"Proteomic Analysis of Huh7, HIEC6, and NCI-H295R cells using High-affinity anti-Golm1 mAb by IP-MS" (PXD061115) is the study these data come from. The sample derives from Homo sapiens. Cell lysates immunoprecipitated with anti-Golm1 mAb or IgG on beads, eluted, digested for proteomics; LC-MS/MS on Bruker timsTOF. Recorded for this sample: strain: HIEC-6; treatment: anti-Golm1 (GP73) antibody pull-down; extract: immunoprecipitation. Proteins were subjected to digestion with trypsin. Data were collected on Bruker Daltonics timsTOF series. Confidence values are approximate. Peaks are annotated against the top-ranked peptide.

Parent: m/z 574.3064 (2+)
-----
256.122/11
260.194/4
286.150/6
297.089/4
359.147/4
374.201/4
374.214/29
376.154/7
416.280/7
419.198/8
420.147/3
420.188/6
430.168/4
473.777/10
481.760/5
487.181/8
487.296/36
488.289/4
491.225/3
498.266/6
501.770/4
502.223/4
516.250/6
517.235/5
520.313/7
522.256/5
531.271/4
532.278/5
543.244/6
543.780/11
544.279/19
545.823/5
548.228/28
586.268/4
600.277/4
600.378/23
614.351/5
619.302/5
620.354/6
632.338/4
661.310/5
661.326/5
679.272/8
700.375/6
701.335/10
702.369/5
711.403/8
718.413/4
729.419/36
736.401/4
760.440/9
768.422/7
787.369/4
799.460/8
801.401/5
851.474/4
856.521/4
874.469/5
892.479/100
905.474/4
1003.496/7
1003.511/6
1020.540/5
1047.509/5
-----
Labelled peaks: y7 892.48, y4 487.30, y6 729.42, y3 374.21, b4 548.23, y5 600.38, y6-H2O 711.40, b3 419.20, y2-NH3 286.15, y8-NH3 1003.51, b5 661.33, y8 1020.54, y7-H2O 874.47, y8-H2O++ 501.77
Best candidate: (+26.02)-TQYELIAQR - fairly high, 90%
Modifications: an acetaldehyde adduct on the N-terminus
Calculated mass: 1146.6033 Da
Error: -4.4 ppm
Matched intensity: 50%
Protein's organism: Homo sapiens
Stretches of unproven order: A7-R9